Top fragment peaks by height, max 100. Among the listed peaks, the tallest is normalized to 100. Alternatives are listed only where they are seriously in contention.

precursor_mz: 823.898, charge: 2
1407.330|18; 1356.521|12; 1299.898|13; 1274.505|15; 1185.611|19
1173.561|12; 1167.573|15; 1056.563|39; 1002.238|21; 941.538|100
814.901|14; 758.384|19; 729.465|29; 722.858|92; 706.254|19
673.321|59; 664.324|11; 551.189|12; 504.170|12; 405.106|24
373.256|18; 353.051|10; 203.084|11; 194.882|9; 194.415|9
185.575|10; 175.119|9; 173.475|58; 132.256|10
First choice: MAVC[Carbamidomethyl]EDPDKLDVVR (confidence 99%)
Monoisotopic mass: 1645.7804 Da
Matched intensity: 66%
Protein: Nucleotide-sugar phosphatase (SJAG_04579, B6K773)
Protein positions: 174-187
Protein's organism: Schizosaccharomyces japonicus
Order not shown by the fragments: P7-D8, K9-D11
Marked peaks: y1+ (175.119); b2+ (203.084); y3+ (373.256); internal-C[Carbamidomethyl]ED (405.106); y11-H2O++ (664.324); y11++ (673.321); b6+ (706.254); y12++ (722.858); y6+ (729.465); y13++ (758.384); precursor-H2O++ (814.901); y8+ (941.538); y9+ (1056.563); y10+ (1185.611)

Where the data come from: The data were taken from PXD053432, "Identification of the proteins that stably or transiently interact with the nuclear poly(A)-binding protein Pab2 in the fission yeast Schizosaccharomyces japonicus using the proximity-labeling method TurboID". The sample was taken from Schizosaccharomyces japonicus. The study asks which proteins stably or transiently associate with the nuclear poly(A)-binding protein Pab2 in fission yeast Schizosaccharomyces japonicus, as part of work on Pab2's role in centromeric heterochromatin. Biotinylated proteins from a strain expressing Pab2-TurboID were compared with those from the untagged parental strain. Recorded for this sample: material: vegetative cells; genotype: Pab2-TurboID fusion; treatment: bait: Pab2-TurboID proximity labeling; extract: streptavidin enrichment of biotinylated proteins. The protease here was trypsin. Acquisition details: instrument Orbitrap Fusion, fragmentation HCD.